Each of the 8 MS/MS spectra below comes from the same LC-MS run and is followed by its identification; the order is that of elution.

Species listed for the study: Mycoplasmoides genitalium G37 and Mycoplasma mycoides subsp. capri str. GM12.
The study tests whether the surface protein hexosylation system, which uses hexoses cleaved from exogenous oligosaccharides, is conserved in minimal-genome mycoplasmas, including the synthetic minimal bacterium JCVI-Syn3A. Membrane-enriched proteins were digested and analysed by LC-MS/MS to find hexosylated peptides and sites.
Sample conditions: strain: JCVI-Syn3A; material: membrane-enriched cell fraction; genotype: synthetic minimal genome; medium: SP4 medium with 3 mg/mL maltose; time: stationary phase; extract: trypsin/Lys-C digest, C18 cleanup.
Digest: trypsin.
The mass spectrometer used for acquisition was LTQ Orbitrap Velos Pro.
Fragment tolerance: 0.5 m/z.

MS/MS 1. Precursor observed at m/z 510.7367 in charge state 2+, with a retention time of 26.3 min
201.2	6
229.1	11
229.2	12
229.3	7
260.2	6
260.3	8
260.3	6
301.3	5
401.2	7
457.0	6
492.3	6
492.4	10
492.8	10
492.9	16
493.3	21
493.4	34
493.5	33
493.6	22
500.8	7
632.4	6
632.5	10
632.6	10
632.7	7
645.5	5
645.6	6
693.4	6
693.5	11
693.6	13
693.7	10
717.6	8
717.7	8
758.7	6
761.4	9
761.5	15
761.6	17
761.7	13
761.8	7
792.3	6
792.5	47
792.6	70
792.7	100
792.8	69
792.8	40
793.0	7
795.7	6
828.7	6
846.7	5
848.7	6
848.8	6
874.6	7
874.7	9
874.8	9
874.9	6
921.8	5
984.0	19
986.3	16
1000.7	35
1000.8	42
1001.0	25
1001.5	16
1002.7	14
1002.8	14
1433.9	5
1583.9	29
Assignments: 229.2 = b2+, 260.3 = y2+, 632.6 = y5+, 761.6 = b6+, 792.7 = y6+, 846.7 = a7+, 874.7 = b7+, 921.8 = y7+
Candidate: VEC[+57.0215]EQDIK (fairly high, 90%)

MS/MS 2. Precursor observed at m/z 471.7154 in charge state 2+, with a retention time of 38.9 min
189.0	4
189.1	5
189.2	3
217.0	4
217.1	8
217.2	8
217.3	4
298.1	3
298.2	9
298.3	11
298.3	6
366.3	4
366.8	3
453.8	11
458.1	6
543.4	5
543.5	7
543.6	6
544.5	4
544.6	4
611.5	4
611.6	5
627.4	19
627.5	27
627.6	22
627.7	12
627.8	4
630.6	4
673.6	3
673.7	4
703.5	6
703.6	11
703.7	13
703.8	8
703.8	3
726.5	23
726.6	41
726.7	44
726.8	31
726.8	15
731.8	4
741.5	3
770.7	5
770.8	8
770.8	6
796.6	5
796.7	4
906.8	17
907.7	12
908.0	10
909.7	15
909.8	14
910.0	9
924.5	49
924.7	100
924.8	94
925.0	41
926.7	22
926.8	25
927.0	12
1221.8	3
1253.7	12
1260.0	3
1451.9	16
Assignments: 217.1 = b2+, 298.3 = b3-H2O+, 627.5 = y5+, 726.7 = y6+, 796.6 = b7+
Candidate: DTVDMAYK (fairly high, 90%)

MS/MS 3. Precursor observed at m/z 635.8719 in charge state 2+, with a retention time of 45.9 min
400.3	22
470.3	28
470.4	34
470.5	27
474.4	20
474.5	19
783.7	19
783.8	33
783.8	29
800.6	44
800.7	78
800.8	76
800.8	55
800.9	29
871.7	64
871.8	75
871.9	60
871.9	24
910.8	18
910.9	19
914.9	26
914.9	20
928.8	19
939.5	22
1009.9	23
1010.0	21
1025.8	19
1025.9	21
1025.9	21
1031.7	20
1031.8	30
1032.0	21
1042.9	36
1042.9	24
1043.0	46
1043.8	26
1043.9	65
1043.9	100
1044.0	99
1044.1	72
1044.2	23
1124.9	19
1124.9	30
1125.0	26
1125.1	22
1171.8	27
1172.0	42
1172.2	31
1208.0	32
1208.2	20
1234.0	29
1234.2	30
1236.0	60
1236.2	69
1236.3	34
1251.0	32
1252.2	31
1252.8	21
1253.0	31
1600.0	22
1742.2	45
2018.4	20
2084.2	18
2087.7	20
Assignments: 474.4 = y4+, 783.8 = y7-NH3+, 800.7 = y7+, 910.9 = b8+, 914.9 = y8+, 1009.9 = b9+, 1025.9 = y9-H2O+, 1043.9 = y9+, 1124.9 = b10+, 1172.0 = y10+
Candidate: VKENNLVIVDK (fairly high, 90%)

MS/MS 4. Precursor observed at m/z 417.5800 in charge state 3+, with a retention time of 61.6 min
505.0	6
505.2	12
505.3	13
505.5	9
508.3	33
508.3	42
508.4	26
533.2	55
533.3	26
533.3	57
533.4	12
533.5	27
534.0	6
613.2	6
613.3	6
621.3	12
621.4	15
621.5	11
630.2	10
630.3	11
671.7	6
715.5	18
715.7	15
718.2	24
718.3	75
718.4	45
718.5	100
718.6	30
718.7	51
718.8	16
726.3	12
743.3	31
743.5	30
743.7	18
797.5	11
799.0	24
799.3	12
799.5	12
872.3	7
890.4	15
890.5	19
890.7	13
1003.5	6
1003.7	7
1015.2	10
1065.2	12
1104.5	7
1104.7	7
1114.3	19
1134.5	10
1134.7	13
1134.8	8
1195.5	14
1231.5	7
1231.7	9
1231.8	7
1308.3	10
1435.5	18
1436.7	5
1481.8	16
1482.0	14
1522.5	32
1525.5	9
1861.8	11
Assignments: 508.3 = y4+, 533.3 = b5+, 613.3 = b6-NH3+, 621.4 = y5+, 630.3 = b6+, 718.5 = y6+, 743.3 = b7+, 890.5 = b8+, 1003.7 = b9+, 1104.5 = b10+
Candidate: LHQPGPLFITK (fairly high, 90%)

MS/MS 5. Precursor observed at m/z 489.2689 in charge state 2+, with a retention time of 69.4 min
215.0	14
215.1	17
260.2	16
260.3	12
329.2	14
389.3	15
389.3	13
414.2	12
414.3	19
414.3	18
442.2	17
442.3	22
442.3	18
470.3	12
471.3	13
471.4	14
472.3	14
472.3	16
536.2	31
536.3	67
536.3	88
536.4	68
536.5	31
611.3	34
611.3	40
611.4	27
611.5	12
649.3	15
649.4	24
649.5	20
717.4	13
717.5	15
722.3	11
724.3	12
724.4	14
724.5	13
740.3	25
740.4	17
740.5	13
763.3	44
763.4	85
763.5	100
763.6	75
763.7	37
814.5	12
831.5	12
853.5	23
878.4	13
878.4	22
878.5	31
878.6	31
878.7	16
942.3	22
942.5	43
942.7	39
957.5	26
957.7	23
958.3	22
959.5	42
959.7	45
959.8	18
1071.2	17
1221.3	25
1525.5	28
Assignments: 215.1 = b2+, 260.2 = y2+, 329.2 = b3+, 389.3 = y3+, 414.3 = a4+, 442.3 = b4+, 536.3 = y4+, 649.4 = y5+, 763.5 = y6+, 814.5 = b7-NH3+, 831.5 = b7+, 878.5 = y7+
Candidate: VDNIFEIK (fairly high, 90%)

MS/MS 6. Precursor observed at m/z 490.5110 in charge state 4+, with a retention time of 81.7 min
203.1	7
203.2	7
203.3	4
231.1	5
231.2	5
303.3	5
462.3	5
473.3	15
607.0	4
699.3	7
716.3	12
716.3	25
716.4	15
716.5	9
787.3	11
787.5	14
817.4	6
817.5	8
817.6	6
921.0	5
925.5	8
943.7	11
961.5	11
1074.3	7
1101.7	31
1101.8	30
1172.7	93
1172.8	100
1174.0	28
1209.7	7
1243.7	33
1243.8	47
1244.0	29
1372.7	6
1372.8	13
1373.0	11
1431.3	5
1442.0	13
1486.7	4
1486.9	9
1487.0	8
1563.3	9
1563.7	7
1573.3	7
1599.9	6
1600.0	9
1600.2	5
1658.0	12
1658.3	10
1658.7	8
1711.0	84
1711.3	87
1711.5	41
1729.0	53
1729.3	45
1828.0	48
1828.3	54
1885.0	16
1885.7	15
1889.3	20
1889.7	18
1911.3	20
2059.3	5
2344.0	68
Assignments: 203.2 = a2+, 231.1 = b2+, 303.3 = y2+, 473.3 = b4+, 699.3 = b6-NH3+, 716.3 = b6+, 787.5 = b7+, 1101.7 = y9+, 1172.8 = y10+, 1174.0 = y10+ M+1, 1243.8 = y11+, 1372.8 = y12+, 1486.9 = y13+, 1600.0 = y14+, 1729.0 = y15+, 1828.3 = y16+
Candidate: MVEINEAADVLLDKDKR (high, 99%)

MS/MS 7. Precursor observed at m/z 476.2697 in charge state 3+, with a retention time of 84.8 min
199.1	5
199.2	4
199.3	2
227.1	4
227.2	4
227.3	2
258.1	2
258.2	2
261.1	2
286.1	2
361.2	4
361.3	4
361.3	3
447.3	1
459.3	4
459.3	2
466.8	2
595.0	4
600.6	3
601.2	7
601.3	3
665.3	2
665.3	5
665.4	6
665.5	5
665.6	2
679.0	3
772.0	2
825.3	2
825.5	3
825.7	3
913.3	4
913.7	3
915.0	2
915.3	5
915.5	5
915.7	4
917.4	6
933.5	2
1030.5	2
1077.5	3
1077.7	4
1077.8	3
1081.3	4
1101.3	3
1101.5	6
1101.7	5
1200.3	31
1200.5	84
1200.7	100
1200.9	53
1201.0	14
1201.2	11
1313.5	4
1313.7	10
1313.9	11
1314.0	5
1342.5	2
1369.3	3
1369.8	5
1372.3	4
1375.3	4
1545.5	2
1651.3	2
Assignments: 227.2 = b2+, 459.3 = y7++, 915.5 = b8+, 917.4 = y7+, 1101.5 = y9+, 1200.7 = y10+, 1313.9 = y11+
Candidate: IIVAIFEEDIHK (fairly high, 95%)

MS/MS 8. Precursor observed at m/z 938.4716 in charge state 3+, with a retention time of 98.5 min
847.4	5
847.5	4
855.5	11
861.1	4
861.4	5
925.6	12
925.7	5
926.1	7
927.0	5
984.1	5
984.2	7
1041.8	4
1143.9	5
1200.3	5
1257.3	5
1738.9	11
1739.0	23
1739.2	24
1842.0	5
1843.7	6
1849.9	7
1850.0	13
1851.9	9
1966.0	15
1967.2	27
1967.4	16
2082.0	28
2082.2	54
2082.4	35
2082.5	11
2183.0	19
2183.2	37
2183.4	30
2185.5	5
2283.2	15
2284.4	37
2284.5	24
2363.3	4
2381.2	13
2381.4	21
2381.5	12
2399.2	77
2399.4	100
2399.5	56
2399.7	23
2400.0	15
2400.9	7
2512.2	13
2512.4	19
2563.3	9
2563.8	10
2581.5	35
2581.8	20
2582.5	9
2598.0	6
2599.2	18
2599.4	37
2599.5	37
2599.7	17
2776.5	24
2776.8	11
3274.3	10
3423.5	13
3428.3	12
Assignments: 847.4 = b8+, 861.1 = y14-H2O++, 925.6 = y15-H2O++, 984.2 = y16++, 1041.8 = y17++, 1200.3 = y20++, 1739.2 = y14+, 1850.0 = y15-H2O+, 1967.2 = y16+, 2082.2 = y17+, 2183.2 = y18+, 2284.4 = y19+, 2363.3 = b21+, 2381.4 = y20-H2O+, 2399.4 = y20+, 2512.4 = y21+, 2599.4 = y22+
Candidate: ITSIDTTDVEPTFYTVNQIHSYLR (fairly high, 90%)